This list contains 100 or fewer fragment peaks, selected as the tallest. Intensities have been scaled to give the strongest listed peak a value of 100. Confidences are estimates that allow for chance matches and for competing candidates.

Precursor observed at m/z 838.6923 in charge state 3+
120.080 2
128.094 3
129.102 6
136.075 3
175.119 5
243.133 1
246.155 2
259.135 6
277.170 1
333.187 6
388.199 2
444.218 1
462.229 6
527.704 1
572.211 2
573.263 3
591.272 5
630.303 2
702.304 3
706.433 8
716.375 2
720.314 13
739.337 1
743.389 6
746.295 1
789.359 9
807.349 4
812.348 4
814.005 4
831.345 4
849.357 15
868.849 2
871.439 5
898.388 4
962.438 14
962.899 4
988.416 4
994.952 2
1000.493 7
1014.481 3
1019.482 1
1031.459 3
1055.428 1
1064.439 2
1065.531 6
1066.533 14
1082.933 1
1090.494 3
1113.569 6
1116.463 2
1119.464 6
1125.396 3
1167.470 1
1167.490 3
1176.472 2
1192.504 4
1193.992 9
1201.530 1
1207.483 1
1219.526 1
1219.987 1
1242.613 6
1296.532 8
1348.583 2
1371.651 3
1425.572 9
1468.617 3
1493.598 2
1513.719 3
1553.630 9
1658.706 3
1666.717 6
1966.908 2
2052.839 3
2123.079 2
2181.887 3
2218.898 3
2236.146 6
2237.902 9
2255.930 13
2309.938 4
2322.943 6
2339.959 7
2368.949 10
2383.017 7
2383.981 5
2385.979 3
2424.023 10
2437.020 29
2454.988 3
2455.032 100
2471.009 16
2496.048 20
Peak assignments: 175.119 -> y1, 246.155 -> y2, 333.187 -> y3, 462.229 -> y4, 591.272 -> y5, 720.314 -> y6, 849.357 -> y7, 962.438 -> y8, 1090.494 -> y9, 2385.979 -> y19, 388.199 -> b3, 630.303 -> b5, 743.389 -> b6, 871.439 -> b7, 1000.493 -> b8, 1113.569 -> b9, 1242.613 -> b10, 2052.839 -> b16, 2181.887 -> b17, 2339.959 -> b19, 444.218 -> y4-H2O, 573.263 -> y5-H2O, 702.304 -> y6-H2O, 831.345 -> y7-H2O, 1055.428 -> y17-NH3++, 2237.902 -> y18-NH3, 1119.464 -> y18-NH3++, 2368.949 -> y19-NH3, 1082.933 -> b17-NH3++, 2322.943 -> b19-NH3
Sequence: KMQQNIQELEEQLEEEESAR and an iron(III) ion in place of three protons (+52.911 Da), position not fixed by the fragments
Estimated probability: 90%
Protein: Myosin-9 (Myh9, Q8VDD5); Protein positions: 940-959; Taxon: Mus musculus

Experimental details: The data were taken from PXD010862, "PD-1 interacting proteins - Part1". Species: Mus musculus. The study identifies proteins interacting with the coinhibitory receptor PD-1 in primary mouse CD4+ effector T cells by affinity purification of endogenously Twin-Strep-tagged PD-1 followed by mass spectrometry. Cells from PD-1-OST knock-in mice and from wild-type control mice were left unstimulated or treated with pervanadate for 2, 5 or 15 min, in three independent biological replicates. Conditions of this sample: material: CD4+ effector T cells; extract: Strep-Tactin affinity purification of PD-1 complexes. The digesting enzyme was trypsin. Run on Orbitrap Fusion Lumos. Charge deconvolution was applied to those fragments whose charge was readable.